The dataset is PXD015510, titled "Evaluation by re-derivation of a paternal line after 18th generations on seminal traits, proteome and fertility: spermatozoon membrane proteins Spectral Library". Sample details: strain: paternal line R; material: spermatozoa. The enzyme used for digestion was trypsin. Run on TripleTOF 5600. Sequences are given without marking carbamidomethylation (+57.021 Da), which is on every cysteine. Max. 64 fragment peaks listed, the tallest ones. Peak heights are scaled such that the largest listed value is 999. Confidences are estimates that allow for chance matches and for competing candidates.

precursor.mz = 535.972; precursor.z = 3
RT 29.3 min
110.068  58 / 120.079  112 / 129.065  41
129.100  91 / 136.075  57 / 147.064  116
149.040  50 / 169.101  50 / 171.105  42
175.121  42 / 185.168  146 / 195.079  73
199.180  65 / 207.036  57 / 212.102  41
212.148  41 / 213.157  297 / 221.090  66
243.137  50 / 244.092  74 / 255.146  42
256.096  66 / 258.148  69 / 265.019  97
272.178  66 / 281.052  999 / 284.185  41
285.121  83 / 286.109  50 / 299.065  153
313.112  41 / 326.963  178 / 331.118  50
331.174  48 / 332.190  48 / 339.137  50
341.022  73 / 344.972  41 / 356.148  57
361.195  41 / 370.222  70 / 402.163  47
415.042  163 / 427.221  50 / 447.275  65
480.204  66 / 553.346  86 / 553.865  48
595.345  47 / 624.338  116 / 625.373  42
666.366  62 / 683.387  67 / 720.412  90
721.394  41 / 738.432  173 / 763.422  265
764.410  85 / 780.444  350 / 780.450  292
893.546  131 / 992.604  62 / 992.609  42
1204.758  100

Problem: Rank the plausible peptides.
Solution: AGDSAVLVLPASPRPR
Certainty: 0.99

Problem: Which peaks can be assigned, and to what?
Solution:
y1 175.121
y6 683.387
y7 780.450
y8 893.546
y8^2 447.275
y9 992.604
y10^2 553.346
y11 1204.758
b2 129.065
b3 244.092
b5 402.163
y2-NH3 255.146
y6-NH3 666.366
y7-NH3 763.422
b4-H2O 313.112
int(SAV) 258.148